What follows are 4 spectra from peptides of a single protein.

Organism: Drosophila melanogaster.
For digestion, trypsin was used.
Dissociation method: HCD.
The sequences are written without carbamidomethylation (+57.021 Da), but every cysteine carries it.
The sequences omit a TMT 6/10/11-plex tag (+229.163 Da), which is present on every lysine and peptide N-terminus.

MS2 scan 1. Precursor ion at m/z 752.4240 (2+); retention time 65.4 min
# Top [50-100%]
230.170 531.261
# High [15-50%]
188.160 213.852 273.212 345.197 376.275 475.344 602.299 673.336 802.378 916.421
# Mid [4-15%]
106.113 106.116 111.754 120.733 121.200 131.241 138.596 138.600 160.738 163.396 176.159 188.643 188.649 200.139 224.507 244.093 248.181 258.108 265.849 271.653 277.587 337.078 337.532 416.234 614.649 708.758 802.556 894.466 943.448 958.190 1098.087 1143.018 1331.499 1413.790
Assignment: DADAAENIVK (confidence 99%)
Fragment annotation: 230.170: intact tag, 258.108: int. ADA, 345.197: b(1), 376.275: y(1), 416.234: b(2), 475.344: y(2), 531.261: b(3), 602.299: b(4), 673.336: b(5), 802.378: b(6), 916.421: b(7)

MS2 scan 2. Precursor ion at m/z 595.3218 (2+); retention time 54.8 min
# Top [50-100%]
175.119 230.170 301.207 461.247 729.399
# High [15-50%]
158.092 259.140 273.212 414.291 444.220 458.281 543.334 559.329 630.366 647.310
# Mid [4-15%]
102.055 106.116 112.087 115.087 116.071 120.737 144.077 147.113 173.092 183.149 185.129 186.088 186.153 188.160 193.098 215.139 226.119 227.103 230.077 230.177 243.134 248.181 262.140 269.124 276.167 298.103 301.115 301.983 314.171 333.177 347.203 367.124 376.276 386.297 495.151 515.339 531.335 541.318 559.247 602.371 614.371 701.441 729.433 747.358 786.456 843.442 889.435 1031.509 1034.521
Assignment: ALEADNATR (confidence 99%)
Fragment annotation: 102.055: imm E, 112.087: imm R-NH3, 158.092: y(1)-NH3, 173.092: int. AT, 175.119: y(1), 186.088: int. NA, 215.139: int. LE-CO, 230.077: int. DN, 230.170: intact tag, 243.134: int. LE, 259.140: y(2)-NH3, 273.212: a(1), 276.167: y(2), 301.115: int. ADN, 301.207: b(1), 314.171: int. LEA, 347.203: y(3), 386.297: a(2), 414.291: b(2), 444.220: y(4)-NH3, 461.247: y(4), 515.339: a(3), 543.334: b(3), 559.247: y(5)-NH3, 614.371: b(4), 647.310: y(6), 729.399: b(5), 843.442: b(6), 889.435: y(8)

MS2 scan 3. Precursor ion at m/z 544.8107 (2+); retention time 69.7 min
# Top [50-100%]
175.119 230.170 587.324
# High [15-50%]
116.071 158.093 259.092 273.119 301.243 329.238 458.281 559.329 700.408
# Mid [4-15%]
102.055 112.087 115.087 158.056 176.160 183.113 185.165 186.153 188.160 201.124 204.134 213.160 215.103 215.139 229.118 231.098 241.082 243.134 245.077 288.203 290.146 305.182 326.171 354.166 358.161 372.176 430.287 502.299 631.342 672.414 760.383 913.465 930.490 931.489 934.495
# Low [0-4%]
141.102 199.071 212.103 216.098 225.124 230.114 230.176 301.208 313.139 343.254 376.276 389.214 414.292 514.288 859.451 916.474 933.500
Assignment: VEELVDR (confidence 99%)
Fragment annotation: 102.055: imm E, 112.087: imm R-NH3, 158.093: y(1)-NH3, 175.119: y(1), 185.165: int. LV-CO, 213.160: int. LV, 215.103: int. VD, 215.139: int. EL-CO, 225.124: int. EL-H2O, 230.170: intact tag, 231.098: int. EE-CO, 241.082: int. EE-H2O, 243.134: int. EL, 259.092: int. EE, 273.119: y(2)-NH3, 290.146: y(2), 301.243: a(1), 329.238: b(1), 354.166: int. EEL-H2O, 372.176: int. EEL, 389.214: y(3), 430.287: a(2), 458.281: b(2), 502.299: y(4), 559.329: a(3), 587.324: b(3), 631.342: y(5), 672.414: a(4), 700.408: b(4), 760.383: y(6)

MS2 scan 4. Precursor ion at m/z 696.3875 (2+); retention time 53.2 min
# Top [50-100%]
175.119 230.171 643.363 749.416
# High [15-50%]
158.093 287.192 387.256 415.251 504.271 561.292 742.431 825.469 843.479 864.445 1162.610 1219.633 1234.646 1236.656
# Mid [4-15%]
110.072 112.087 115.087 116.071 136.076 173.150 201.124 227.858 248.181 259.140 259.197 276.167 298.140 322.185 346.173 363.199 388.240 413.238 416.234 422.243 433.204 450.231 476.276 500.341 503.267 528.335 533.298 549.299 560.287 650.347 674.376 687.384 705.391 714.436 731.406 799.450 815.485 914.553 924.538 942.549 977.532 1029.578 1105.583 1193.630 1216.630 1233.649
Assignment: GQLDVTVSSTR (confidence 99%)
Fragment annotation: 112.087: imm R-NH3, 158.093: y(1)-NH3, 175.119: y(1), 201.124: int. VT, 230.171: intact tag, 259.140: y(2)-NH3, 259.197: a(1), 276.167: y(2), 287.192: b(1), 346.173: y(3)-NH3, 363.199: y(3), 387.256: a(2), 415.251: b(2), 433.204: y(4)-NH3, 450.231: y(4), 500.341: a(3), 528.335: b(3), 549.299: y(5), 643.363: b(4), 650.347: y(6), 687.384: precursor-H2O++, 714.436: a(5), 731.406: y(7)-H2O, 742.431: b(5), 749.416: y(7), 815.485: a(6), 825.469: b(6)-H2O, 843.479: b(6), 864.445: y(8), 914.553: a(7), 924.538: b(7)-H2O, 942.549: b(7), 977.532: y(9), 1029.578: b(8), 1105.583: y(10)

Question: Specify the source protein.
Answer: Double-strand break repair protein (mre11, Q9XYZ4).

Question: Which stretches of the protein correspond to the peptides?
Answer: ALEADNATR (433-441), VEELVDR (442-448), DADAAENIVK (479-488), GQLDVTVSSTR (582-592).

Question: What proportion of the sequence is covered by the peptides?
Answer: The covered part amounts to 37 of 620 residues (6%).